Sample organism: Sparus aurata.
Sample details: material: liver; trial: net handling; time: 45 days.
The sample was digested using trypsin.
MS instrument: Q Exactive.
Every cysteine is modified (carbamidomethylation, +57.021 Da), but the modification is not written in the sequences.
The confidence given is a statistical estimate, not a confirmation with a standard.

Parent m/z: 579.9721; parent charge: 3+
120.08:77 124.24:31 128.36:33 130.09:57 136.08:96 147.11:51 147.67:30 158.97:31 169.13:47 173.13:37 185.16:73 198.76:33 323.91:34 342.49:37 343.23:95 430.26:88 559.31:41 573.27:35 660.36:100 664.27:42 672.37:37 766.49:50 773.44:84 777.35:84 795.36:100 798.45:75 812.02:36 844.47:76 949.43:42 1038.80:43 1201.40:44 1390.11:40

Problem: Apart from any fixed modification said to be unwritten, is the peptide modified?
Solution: None to report.

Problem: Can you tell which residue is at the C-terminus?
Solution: Lysine [K].

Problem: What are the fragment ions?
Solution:
  147.11 y1
  343.23 y3
  430.26 y4
  559.31 y5
  660.36 y6
  773.44 y7
  844.47 y8
  795.36 b8
  130.09 y1-17
  664.27 b7-18
  777.35 b8-18

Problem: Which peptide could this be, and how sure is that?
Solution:
#1 VDGHGESLVALTESPVK [99%]

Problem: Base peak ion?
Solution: The ion observed at m/z 795.36 is b8. It represents the first 8 residues (VDGHGESL), charge 1+.